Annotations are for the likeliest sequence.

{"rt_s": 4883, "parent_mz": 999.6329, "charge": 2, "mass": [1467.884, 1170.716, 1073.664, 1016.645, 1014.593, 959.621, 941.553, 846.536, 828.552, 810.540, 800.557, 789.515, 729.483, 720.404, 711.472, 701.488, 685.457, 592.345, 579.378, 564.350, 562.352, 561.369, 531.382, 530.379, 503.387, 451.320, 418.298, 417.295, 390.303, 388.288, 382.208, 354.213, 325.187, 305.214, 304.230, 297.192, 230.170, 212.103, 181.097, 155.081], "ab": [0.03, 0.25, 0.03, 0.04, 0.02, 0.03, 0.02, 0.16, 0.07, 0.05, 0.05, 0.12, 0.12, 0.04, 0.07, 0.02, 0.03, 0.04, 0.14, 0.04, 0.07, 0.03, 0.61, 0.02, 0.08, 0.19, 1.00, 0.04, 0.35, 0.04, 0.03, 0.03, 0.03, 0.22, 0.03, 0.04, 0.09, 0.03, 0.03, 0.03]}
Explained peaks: {"b1": 418.298, "b2": 531.382, "a1": 390.303, "y9": 1170.716, "cleaved tag": 305.214, "y1": 451.320, "y5": 846.536, "y2": 579.378, "b4": 729.483, "y4": 789.515, "a2": 503.387, "b4-18": 711.472, "b5": 828.552, "y2-17": 562.352, "a5": 800.557, "b5-18": 810.540, "y7": 1016.645, "int. PGG": 212.103, "y8": 1073.664, "int. PGGLG": 382.208, "int. PGGL": 325.187, "int. PG": 155.081, "y2-18": 561.369, "y12": 1467.884, "y6": 959.621, "a4": 701.488}
Peptide call: [TMTpro]-LLPTVPGGLGPIQK[TMTpro] (0.99)
Chemical formula: C81[13C]14H162N18[15N]4O23; Theoretical neutral mass: 1997.2534 Da; Mass error: -1.1 ppm; Bonds covered: 11 of 13; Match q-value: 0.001; From protein: T-complex 11 like 1 (Tcp11l1, A0A8I5ZPS2); Precursor neutral mass: 1997.251 Da; Stretches of unproven order: P3-T4, P11-I12

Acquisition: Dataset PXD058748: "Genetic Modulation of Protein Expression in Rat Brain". Sample: Rattus norvegicus. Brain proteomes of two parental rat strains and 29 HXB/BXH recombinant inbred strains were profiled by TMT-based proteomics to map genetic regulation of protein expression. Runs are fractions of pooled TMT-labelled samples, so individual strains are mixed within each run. Experimental condition: material: whole brain. Peptides were generated by digestion with trypsin. Acquisition: HCD on Orbitrap Fusion.